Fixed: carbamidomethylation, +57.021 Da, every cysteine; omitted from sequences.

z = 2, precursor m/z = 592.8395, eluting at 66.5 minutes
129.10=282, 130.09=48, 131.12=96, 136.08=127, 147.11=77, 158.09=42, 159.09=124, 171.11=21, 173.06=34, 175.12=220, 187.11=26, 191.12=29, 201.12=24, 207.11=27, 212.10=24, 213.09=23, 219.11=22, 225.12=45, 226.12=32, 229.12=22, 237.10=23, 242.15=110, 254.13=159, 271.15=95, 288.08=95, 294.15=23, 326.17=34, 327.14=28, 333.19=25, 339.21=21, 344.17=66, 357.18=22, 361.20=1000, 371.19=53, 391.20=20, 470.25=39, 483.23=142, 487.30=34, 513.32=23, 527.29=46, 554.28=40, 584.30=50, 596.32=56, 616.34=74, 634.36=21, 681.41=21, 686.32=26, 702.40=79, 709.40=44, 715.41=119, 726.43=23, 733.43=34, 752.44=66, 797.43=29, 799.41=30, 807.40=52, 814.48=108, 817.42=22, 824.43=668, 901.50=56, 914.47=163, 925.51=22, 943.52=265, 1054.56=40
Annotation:
158.09 y(1)-NH3
175.12 y(1)
225.12 b(2)-NH3
242.15 b(2)
357.18 internal-QEV
371.19 b(3)
487.30 y(4)
527.29 y(9)-H2O^2
616.34 y(5)
715.41 y(6)
814.48 y(7)
925.51 y(8)-H2O
943.52 y(8)
1054.56 y(9)-NH3
Best candidate: LQEVVEQLAR 0.90
Mods: none; Error: +7.1 ppm; Intensity explained: 22%; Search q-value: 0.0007; Order taken from the database: L1-Q2, Q7-A9

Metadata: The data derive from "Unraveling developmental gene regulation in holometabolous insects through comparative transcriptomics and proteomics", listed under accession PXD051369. The biological material was derived from Bombyx mori. Conditions of this sample: material: whole animal; time: pupa, day 3 post-pupation; stage: pupa. The protease here was trypsin. Fragmentation was carried out by HCD, with Orbitrap Exploris 480 as the instrument.